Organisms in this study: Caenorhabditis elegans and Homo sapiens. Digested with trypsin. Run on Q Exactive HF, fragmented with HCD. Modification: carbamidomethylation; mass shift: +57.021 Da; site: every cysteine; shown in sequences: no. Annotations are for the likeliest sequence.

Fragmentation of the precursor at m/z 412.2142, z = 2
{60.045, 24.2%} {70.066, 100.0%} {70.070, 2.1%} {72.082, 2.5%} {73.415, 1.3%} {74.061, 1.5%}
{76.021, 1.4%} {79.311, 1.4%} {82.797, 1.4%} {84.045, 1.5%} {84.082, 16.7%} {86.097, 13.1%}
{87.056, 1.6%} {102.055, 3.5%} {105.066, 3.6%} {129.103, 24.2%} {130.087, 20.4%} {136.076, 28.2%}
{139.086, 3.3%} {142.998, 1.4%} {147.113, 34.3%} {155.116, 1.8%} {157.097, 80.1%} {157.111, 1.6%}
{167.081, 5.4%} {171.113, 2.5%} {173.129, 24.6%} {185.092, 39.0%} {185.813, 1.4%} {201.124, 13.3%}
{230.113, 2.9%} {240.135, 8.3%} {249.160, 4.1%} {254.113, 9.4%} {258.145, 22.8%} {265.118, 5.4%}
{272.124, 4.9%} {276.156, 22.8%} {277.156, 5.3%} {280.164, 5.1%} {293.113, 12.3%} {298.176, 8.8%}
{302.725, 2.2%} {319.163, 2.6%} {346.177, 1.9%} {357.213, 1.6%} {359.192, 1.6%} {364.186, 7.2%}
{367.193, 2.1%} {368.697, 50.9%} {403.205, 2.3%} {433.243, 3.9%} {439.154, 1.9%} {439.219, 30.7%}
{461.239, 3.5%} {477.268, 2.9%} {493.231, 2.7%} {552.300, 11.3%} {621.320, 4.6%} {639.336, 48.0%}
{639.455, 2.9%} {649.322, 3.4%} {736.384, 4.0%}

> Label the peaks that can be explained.
147.11: y(1), 276.16: y(2), 439.22: y(3), 552.30: y(4), 639.34: y(5), 736.38: y(6), 368.70: y(6)(2+), 185.09: b(2), 272.12: b(3), 129.10: y(1)-18, 130.09: y(1)-17, 258.15: y(2)-18, 621.32: y(5)-18, 167.08: b(2)-18, 254.11: b(3)-18, 60.05: a(1), 157.10: a(2), 403.21: precursor-18(2+), 173.13: int. SL-28, 201.12: int. SL, 249.16: int. LY-28, 265.12: int. YE-28, 277.16: int. LY, 280.16: int. PSL-18, 293.11: int. YE, 298.18: int. PSL, 346.18: int. SLY-18, 364.19: int. SLY, 461.24: int. PSLY, 493.23: int. SLYE, 70.07: imm. P, 84.05: imm. E-18, 84.08: imm. K-17, 86.10: imm. L/I, 102.06: imm. E, 136.08: imm. Y

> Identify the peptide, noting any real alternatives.
SPSLYEK
Confidence: near certain